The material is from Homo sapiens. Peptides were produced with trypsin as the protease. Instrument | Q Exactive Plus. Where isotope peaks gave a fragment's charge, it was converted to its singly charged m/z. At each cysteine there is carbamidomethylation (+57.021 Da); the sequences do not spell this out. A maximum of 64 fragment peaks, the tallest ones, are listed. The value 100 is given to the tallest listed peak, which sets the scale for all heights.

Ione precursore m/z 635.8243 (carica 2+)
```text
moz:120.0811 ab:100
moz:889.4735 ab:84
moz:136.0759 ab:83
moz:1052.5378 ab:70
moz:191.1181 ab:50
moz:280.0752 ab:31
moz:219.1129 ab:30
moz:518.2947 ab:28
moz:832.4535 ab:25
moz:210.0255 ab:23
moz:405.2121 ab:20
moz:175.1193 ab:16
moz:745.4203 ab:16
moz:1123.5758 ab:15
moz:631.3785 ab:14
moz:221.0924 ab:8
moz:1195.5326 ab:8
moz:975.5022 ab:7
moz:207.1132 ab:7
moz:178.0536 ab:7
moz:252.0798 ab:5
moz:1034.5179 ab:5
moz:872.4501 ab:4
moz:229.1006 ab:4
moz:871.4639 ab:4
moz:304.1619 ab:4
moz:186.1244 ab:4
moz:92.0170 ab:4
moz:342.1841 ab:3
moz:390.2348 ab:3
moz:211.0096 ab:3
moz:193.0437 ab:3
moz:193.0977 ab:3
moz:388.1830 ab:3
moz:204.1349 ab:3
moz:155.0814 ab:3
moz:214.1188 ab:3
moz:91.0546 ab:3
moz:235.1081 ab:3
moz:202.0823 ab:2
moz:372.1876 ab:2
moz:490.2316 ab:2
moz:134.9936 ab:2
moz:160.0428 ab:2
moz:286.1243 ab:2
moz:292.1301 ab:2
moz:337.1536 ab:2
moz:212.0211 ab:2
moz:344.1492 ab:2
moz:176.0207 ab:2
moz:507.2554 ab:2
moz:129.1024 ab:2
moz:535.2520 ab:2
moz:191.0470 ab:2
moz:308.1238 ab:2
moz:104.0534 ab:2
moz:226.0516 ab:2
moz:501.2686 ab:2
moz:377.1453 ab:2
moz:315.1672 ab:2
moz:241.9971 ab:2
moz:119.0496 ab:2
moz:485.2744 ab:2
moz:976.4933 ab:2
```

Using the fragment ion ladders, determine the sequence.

For precursor m/z 635.8243 and charge 2+: neutral mass 1269.634 Da.

With water plus a proton (19.018) as the starting point, the y ladder from the C-terminus reads:
y1 175.1193: +156.1015 = R
y2 304.1619: +129.0426 = E
y3 405.2121: +101.0502 = T
y4 518.2947: +113.0826 = L/I
y5 631.3785: +113.0838 = L/I
y6 745.4203: +114.0418 = N
y7 832.4535: +87.0332 = S
y8 889.4735: +57.0200 = G
y9 1052.5378: +163.0643 = Y
y10 1123.5758: +71.0380 = A
Gap between the last y ion and the whole peptide (MH+): 147.07 = F

It matches FAYGSNLLTER, which is 1269.635 Da by calculation. Caveat: nothing in these steps tells L from I.

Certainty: 0.99
Peak annotations: 175.1193 -> y1 +R | 304.1619 -> y2 +E | 405.2121 -> y3 +T | 518.2947 -> y4 +L | 631.3785 -> y5 +L | 745.4203 -> y6 +N | 832.4535 -> y7 +S | 889.4735 -> y8 +G | 1052.5378 -> y9 +Y | 1123.5758 -> y10 +A | 219.1129 -> b2 +FA | 388.1830 -> y3-NH3 | 501.2686 -> y4-NH3 | 871.4639 -> y8-H2O | 872.4501 -> y8-NH3 | 191.1181 -> a2 | 193.0977 -> YG-CO internal | 202.0823 -> SN internal | 207.1132 -> AY-CO internal | 221.0924 -> YG internal | 235.1081 -> AY internal | 292.1301 -> AYG internal | 308.1238 -> YGS internal | 315.1672 -> SNL internal | 372.1876 -> GSNL internal | 120.0811 -> imm(F) | 136.0759 -> imm(Y)